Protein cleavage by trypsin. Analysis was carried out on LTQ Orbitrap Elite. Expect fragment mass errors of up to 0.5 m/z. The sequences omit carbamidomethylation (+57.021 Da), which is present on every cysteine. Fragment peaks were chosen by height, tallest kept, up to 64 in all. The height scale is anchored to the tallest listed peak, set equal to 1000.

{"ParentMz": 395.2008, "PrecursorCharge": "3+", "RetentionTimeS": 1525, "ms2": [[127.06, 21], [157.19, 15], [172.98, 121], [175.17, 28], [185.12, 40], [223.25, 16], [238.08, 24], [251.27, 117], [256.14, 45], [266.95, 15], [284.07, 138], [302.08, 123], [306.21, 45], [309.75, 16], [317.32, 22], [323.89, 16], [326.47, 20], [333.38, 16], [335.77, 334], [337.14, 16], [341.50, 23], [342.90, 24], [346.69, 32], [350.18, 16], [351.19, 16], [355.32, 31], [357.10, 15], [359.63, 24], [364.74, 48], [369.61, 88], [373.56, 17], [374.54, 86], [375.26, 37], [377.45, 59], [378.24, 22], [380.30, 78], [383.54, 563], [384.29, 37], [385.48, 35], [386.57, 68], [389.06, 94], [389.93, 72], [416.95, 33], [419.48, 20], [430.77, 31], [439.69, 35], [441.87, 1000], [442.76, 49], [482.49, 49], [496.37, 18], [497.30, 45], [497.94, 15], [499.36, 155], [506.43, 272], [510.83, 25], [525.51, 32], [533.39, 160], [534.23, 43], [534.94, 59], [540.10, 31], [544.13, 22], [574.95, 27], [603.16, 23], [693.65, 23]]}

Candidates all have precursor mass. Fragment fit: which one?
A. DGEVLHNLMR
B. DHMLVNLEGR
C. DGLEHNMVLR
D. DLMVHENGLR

A fits best.

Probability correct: 99%
Matched peaks:
mz,ion
441.87,y(7) 2+
383.54,b(7) 2+
335.77,y(5) 2+
506.43,y(8) 2+
533.39,y(4)
284.07,b(3)-H2O
302.08,b(3)
172.98,b(2)
374.54,b(7)-H2O 2+ or b(7)-NH3 2+
534.94,y(9) 2+
306.21,y(2)
534.23,y(4) iso1
175.17,y(1)